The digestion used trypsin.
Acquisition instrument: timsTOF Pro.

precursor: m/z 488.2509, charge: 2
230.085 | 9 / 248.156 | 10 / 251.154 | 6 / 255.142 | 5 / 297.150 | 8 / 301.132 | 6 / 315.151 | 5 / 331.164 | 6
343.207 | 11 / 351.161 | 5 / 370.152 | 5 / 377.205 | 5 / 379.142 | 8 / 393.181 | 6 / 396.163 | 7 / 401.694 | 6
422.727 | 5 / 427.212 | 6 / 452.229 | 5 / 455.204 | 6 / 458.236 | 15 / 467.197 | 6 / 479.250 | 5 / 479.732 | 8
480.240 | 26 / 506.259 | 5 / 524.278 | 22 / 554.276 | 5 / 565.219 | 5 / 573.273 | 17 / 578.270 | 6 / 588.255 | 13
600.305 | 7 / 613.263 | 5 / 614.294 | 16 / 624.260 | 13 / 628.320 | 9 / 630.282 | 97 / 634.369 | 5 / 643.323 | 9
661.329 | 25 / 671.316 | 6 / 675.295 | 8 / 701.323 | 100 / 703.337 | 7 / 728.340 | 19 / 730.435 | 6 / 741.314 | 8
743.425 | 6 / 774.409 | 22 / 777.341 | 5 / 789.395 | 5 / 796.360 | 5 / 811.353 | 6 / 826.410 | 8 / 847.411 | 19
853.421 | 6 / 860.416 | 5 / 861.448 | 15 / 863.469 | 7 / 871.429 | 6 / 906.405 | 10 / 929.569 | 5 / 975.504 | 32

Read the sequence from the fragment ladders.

A precursor at m/z 488.2509 with charge 2+ means a neutral mass of 974.487 Da.

y ions read from the C-terminal end; the starting point is water plus a proton (19.018):
y2 248.156: +229.138 = perhaps K + T (order unknown)
y3 377.205: +129.049 = E
y4 524.278: +147.073 = F
y5 661.329: +137.051 = H
y6 774.409: +113.080 = L/I
y7 861.448: +87.039 = S
Gap from the last y ion to MH+: 114.05 = N

The b ladder begins at 1.007 (a proton) and is read from the N-terminus:
b(n) 452.229: +451.222 = a gap, left open
b(n) 728.340: +276.111 = perhaps E + F (order unknown)
From the last b ion to the whole peptide (MH+, less water): 229.14 = perhaps K + T (order unknown)

Sequence with mass gaps: NSLHFE[229.138 Da]. Read L as L or I.

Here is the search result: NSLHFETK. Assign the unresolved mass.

229.138 Da is TK, whose residues add up to 229.143.
Whole peptide: calculated 974.482 Da, measured 974.487.

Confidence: 0.99
Assignments: y2 248.156, b3-H2O 297.150, y5++ 331.164, y3 377.205, b4 452.229, prec-H2O++ 479.250, prec-NH3++ 479.732, y4-H2O 506.259, y4 524.278, y5-H2O 643.323, y5 661.329, b6 728.340, y6 774.409, y7 861.448